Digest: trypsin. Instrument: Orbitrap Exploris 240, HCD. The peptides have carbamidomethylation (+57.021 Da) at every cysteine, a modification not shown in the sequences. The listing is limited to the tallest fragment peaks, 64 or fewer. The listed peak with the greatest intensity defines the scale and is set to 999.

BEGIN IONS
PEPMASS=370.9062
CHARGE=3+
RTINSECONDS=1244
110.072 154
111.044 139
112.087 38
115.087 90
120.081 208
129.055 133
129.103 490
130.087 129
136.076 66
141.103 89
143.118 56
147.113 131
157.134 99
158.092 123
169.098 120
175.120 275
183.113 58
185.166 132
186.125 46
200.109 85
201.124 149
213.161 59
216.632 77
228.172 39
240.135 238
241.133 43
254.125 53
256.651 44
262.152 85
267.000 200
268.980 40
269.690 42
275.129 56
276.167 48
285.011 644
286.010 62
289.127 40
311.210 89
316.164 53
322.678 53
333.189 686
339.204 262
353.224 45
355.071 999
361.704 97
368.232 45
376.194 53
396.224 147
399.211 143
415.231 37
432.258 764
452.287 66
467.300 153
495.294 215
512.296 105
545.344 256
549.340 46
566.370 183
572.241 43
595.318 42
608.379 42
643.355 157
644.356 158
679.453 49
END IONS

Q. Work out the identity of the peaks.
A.
m/z 175.120: y1 +R
m/z 276.167: y2 +T
m/z 333.189: y3 +G
m/z 432.258: y4 +V
m/z 216.632: y4++
m/z 545.344: y5 +I
m/z 228.172: b2 +VK
m/z 467.300: b5 +PAA
m/z 566.370: b6 +V
m/z 679.453: b7 +I
m/z 158.092: y1-NH3
m/z 316.164: y3-NH3
m/z 415.231: y4-NH3
m/z 549.340: b6-NH3
m/z 240.135: PAA internal
m/z 339.204: PAAV internal
m/z 368.232: KPAA internal
m/z 452.287: PAAVI internal
m/z 112.087: imm. R-NH3

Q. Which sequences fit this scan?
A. VKPAAVIVGTR (confidence 0.98)

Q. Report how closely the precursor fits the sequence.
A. A theoretical m/z of 370.9046 puts the error at +4.2 ppm.

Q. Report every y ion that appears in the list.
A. y1, y2, y3, y4 and y5.

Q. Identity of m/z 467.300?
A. The ion observed at m/z 467.300 is b5. It represents the first 5 residues (VKPAA), charge 1+.

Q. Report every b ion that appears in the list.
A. b2, b5, b6 and b7.